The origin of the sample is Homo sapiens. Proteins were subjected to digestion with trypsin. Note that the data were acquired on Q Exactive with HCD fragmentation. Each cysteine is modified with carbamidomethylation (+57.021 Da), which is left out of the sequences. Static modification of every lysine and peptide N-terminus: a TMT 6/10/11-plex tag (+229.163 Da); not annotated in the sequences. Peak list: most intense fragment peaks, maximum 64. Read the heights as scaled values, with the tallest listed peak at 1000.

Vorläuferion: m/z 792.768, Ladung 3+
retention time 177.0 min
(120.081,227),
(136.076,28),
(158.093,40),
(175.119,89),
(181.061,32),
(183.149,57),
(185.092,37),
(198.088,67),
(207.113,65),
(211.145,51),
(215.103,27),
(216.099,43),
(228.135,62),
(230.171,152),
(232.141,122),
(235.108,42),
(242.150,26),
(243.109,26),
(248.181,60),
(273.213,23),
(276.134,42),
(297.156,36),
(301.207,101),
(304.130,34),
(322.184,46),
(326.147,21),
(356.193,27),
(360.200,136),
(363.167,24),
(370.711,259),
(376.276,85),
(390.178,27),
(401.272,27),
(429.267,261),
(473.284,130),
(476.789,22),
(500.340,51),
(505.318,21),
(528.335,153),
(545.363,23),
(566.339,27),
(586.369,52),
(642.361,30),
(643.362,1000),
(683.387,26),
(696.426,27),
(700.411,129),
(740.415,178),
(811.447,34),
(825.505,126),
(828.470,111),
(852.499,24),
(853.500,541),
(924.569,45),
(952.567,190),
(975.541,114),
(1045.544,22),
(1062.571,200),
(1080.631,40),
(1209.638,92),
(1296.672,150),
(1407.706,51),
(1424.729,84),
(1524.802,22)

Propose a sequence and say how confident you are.
AQVDPLVQSFSFQNLLQGR - secure, 99%

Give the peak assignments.
120.081 is imm(F); 158.093 is y1-17; 175.119 is y1; 183.149 is internal PL-28; 198.088 is internal QS-18; 207.113 is internal SF-28; 211.145 is internal PL; 215.103 is internal VD; 216.099 is internal QS; 228.135 is internal QV; 230.171 is tag ion; 232.141 is y2; 235.108 is internal SF; 242.150 is internal LQ; 243.109 is internal QN; 273.213 is a1; 276.134 is internal FQ; 301.207 is b1; 356.193 is internal QNL; 360.200 is y3; 363.167 is internal QSF; 390.178 is internal FQN; 401.272 is a2; 429.267 is b2; 473.284 is y4; 500.340 is a3; 528.335 is b3; 586.369 is y5; 643.362 is b4; 683.387 is y6-17; 700.411 is y6; 740.415 is b5; 811.447 is y7-17; 825.505 is a6; 828.470 is y7; 853.500 is b6; 924.569 is a7; 952.567 is b7; 975.541 is y8; 1045.544 is y9-17; 1062.571 is y9; 1080.631 is b8; 1209.638 is y10; 1296.672 is y11; 1407.706 is y12-17; 1424.729 is y12